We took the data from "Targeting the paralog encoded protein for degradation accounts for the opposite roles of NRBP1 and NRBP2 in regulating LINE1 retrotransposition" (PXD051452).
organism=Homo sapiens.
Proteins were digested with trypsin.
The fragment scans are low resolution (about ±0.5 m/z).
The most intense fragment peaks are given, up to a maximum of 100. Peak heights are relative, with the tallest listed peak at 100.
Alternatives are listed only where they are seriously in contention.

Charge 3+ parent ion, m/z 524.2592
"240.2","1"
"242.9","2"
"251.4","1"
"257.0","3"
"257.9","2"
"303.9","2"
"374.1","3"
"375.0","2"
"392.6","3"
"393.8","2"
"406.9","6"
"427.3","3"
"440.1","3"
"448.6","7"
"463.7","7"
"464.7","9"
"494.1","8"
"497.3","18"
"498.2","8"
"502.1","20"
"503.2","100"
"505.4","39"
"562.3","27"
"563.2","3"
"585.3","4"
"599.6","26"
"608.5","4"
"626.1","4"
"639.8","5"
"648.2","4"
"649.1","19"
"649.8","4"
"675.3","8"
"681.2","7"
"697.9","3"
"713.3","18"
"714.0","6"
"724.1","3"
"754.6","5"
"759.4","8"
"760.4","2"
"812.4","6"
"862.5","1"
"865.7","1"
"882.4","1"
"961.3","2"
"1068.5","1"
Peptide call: no reliable match
Neutral mass: 1569.756 Da